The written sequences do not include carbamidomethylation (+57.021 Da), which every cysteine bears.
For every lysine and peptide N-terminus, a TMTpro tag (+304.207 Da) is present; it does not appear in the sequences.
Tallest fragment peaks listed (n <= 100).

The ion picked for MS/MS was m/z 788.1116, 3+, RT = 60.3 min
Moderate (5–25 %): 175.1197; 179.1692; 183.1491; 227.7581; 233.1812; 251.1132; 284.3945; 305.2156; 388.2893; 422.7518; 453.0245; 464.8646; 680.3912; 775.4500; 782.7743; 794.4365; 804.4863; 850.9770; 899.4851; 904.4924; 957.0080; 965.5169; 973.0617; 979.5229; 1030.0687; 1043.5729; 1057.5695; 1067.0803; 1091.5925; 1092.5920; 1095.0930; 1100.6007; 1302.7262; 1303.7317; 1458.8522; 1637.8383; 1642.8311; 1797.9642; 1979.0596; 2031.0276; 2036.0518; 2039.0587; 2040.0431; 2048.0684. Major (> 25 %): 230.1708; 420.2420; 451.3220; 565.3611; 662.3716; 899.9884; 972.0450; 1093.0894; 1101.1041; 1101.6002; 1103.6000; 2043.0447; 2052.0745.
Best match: DLEIERPILGQNDNK, 99%
Mods: only the fixed ones
Elemental formula: C90[13C]14H174N24[15N]4O33
Precursor mass error: -0.8 ppm
Intensity explained: 39%
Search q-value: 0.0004
Source protein: Protein NDRG3 (NDRG3, Q9UGV2)
Position in protein: 234-248
Organism: Homo sapiens
Residues the ladder does not order: L2-E3, P7-I8, G10-Q11
Matched peaks: y1+ = 451.32, y2+ = 565.36, y3+ = 680.39, y4+ = 794.44, y6+ = 979.52, y7+ = 1092.59, y9+ = 1302.73, y10+ = 1458.85, y12++ = 850.98, y14++ = 972.05, b1+ = 420.24, b3+ = 662.37, b4+ = 775.45, b5+ = 904.49, b13+ = 1797.96, b13++ = 899.49, b6-NH3+ = 1043.57, tag ion = 305.22, b13++ M+1 = 899.99, y9+ M+1 = 1303.73

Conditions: This one is from Homo sapiens. Sample details: material: cells. Protease used: trypsin. Tandem mass spectra were obtained by HCD.